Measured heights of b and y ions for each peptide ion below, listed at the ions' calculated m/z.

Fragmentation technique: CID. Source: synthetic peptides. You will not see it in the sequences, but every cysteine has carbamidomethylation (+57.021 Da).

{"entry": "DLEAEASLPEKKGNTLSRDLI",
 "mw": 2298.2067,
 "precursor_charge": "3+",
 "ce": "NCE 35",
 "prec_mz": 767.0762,
 "mz_values": [229.118, 245.186, 302.177, 358.161, 360.213, 409.243, 429.198, 466.264, 516.314, 558.241, 592.296, 603.346, 622.870, 629.278, 656.343, 687.391, 716.310, 716.430, 735.917, 741.875, 792.399, 792.459, 817.478, 829.394, 835.975, 871.494, 892.457, 931.521, 936.015, 970.508, 971.534, 988.542, 1028.021, 1036.055, 1055.489, 1084.563, 1092.597, 1116.637, 1183.584, 1244.732, 1311.679, 1368.701, 1373.775, 1470.828, 1583.791, 1583.911, 1670.944, 1741.981],
 "intensity_values": [5, 1, 1, 9, 1, 1, 7, 1, 2, 10, 1, 8, 12, 7, 1, 2, 12, 12, 100, 5, 27, 27, 6, 4, 67, 97, 1, 4, 72, 9, 95, 18, 9, 64, 1, 7, 1, 4, 1, 1, 2, 1, 1, 2, 1, 1, 1, 1],
 "ann": ["b2", "y2", "y5++", "b3", "y3", "y7++", "b4", "y8++", "y4", "b5", "b11++", "y5", "y11++", "b6", "b12++", "y12++", "b7", "y6", "y13++", "b14++", "b15++", "y14++", "y7", "b8", "y15++", "y16++", "b17++", "y8", "y17++", "b18++", "y18++", "y9", "b19++", "y19++", "b10", "b20++", "y20++", "y10", "b11", "y11", "b12", "b13", "y12", "y13", "b15", "y14", "y15", "y16"]}

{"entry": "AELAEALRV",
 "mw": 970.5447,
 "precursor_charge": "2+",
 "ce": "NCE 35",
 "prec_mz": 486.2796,
 "mz_values": [201.087, 229.658, 274.187, 294.179, 314.171, 329.698, 385.208, 386.240, 387.271, 427.740, 450.761, 458.309, 514.251, 585.288, 587.351, 658.388, 698.372, 771.472, 854.473, 900.515],
 "intensity_values": [16, 1, 13, 1, 14, 1, 13, 15, 11, 100, 1, 16, 9, 8, 24, 23, 10, 26, 11, 1],
 "ann": ["b2", "y4++", "y2", "y5++", "b3", "y6++", "b4", "y7++", "y3", "b8++", "y8++", "y4", "b5", "b6", "y5", "y6", "b7", "y7", "b8", "y8"]}

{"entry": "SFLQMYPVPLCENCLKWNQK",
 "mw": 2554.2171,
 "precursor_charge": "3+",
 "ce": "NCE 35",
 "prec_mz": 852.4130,
 "mz_values": [275.171, 288.150, 348.192, 352.198, 389.214, 476.250, 575.294, 607.291, 610.298, 690.313, 703.389, 746.855, 770.354, 795.382, 816.473, 844.916, 867.407, 893.442, 966.475, 976.503, 990.973, 1040.494, 1063.528, 1090.546, 1104.524, 1161.066, 1176.612, 1205.063, 1219.589, 1234.600, 1492.703, 1589.756],
 "intensity_values": [2, 4, 9, 5, 4, 17, 5, 24, 7, 4, 12, 17, 31, 41, 23, 7, 4, 100, 9, 3, 11, 83, 6, 12, 40, 11, 2, 4, 6, 11, 2, 1],
 "ann": ["y2", "y4++", "b3", "y5++", "y3", "b4", "y4", "b5", "y9++", "y10++", "y5", "y11++", "b6", "y12++", "y6", "y13++", "b7", "y14++", "b8", "y7", "b16++", "y16++", "b9", "y8", "y17++", "y18++", "b10", "b19++", "y9", "y19++", "y11", "y12"]}

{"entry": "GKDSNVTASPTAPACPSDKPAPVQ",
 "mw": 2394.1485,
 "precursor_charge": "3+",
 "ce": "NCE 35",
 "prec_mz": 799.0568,
 "mz_values": [246.145, 301.151, 320.195, 343.198, 387.193, 388.183, 414.235, 421.224, 469.751, 479.235, 502.226, 511.287, 549.766, 565.278, 585.285, 601.294, 613.804, 633.811, 639.382, 649.323, 669.330, 702.342, 719.853, 729.338, 754.409, 768.380, 773.379, 777.865, 811.896, 821.380, 841.441, 847.414, 860.411, 878.894, 897.938, 938.494, 942.941, 947.472, 957.464, 991.468, 1004.494, 1026.986, 1048.010, 1058.511, 1075.513, 1098.525, 1125.047, 1129.548, 1169.562, 1169.571, 1226.601, 1266.615, 1297.638, 1337.652, 1438.699, 1457.669, 1535.752, 1554.722, 1622.784, 1693.821, 1756.781, 1893.938],
 "intensity_values": [1, 1, 1, 13, 1, 1, 1, 1, 11, 1, 1, 6, 13, 8, 1, 9, 2, 70, 4, 7, 14, 4, 1, 37, 4, 33, 15, 1, 23, 1, 4, 5, 23, 4, 14, 77, 7, 1, 1, 1, 1, 100, 1, 6, 2, 13, 67, 55, 3, 3, 1, 18, 7, 1, 1, 6, 1, 1, 1, 1, 1, 1],
 "ann": ["y2", "b3", "y6++", "y3", "b8++", "b4", "y4", "y8++", "y9++", "b10++", "b5", "y5", "y10++", "b12++", "y11++", "b6", "b13++", "y12++", "y6", "b14++", "y13++", "b7", "y14++", "b15++", "y7", "y15++", "b8", "b16++", "y16++", "b17++", "y8", "y17++", "b9", "b18++", "y18++", "y9", "b19++", "y19++", "b10", "b20++", "y20++", "b21++", "y21++", "b11", "b22++", "y10", "b23++", "b12", "y11", "y23++", "b13", "y12", "b14", "y13", "y14", "b15", "y15", "b16", "y16", "y17", "b18", "y19"]}

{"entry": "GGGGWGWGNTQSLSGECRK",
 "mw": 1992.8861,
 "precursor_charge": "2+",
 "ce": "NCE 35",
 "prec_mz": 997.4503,
 "mz_values": [303.214, 415.172, 463.245, 472.194, 583.285, 592.287, 640.307, 649.309, 658.273, 668.817, 715.295, 736.341, 761.857, 790.368, 829.338, 849.425, 883.407, 924.398, 930.385, 936.457, 940.429, 968.940, 1058.444, 1064.515, 1145.476, 1165.563, 1258.560, 1279.606, 1336.627, 1345.592, 1402.613, 1522.707, 1531.656, 1579.728, 1691.687, 1765.807, 1822.829, 1847.788],
 "intensity_values": [2, 8, 27, 6, 4, 6, 24, 38, 15, 3, 8, 72, 20, 79, 7, 33, 39, 33, 27, 75, 54, 20, 6, 27, 6, 36, 7, 18, 100, 3, 1, 16, 8, 27, 2, 1, 1, 1],
 "ann": ["y2", "b5", "y3", "b6", "y10++", "y4", "y11++", "y5", "b7", "y12++", "b8", "y6", "y13++", "y14++", "b9", "y7", "y15++", "b18++", "b10", "y8", "y17++", "y18++", "b11", "y9", "b12", "y10", "b13", "y11", "y12", "b14", "b15", "y13", "b16", "y14", "b17", "y15", "y16", "b18"]}